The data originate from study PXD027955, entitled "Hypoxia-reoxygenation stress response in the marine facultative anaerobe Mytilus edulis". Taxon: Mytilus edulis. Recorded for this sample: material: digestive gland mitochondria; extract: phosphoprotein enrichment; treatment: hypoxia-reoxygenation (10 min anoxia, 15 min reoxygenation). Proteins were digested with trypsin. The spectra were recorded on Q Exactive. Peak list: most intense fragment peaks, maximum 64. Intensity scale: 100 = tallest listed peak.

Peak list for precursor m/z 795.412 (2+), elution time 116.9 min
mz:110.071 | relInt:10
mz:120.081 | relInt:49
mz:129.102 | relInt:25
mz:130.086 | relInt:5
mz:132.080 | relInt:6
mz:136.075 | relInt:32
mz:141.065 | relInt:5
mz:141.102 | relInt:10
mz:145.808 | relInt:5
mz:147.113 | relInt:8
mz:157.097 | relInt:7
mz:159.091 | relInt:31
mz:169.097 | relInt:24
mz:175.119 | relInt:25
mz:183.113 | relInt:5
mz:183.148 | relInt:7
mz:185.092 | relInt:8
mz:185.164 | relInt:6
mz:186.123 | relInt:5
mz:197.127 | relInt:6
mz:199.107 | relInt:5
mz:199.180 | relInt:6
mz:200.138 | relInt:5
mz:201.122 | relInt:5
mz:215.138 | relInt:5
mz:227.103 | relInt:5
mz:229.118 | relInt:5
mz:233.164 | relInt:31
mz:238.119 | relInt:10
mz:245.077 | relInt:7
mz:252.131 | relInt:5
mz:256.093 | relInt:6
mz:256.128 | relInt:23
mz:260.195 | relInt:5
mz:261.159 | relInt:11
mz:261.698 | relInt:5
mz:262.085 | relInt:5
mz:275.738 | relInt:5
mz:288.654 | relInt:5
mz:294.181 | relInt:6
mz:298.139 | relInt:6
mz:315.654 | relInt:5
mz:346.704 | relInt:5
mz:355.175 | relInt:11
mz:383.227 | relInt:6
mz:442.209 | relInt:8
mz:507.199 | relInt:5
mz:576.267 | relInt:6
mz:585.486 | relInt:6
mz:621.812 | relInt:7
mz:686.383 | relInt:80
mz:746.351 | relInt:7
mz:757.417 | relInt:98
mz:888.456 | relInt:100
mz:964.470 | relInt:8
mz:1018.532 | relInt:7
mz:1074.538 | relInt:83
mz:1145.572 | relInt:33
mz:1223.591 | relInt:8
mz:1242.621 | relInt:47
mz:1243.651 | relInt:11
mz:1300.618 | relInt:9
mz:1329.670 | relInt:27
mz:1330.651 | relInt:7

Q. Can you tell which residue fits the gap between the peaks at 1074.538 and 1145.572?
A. Here the gap is 71.034, a match for alanine (A) with its residue mass of 71.037.

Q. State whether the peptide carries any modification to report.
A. No, none to report.

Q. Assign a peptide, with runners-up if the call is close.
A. LFSPAWMAPEALTR
How sure: almost certain, 99%
Other contenders: n/a

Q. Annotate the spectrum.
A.
- F immonium, 120.081
- PA-CO internal, 141.102
- SP-CO internal, 157.097
- W immonium, 159.091
- PA internal, 169.097
- y1, 175.119
- SP internal, 185.092
- LT-H2O internal, 197.127
- PE-CO internal, 199.107
- LT internal, 215.138
- PE internal, 227.103
- a2, 233.164
- SPA-H2O internal, 238.119
- SPA internal, 256.128
- b2, 261.159
- APE internal, 298.139
- PAW internal, 355.175
- SPAW internal, 442.209
- y11^2, 621.812
- y6, 686.383
- y7, 757.417
- y8, 888.456
- y9, 1074.538
- y10, 1145.572
- y11, 1242.621
- y12, 1329.670

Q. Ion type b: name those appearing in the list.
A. b2.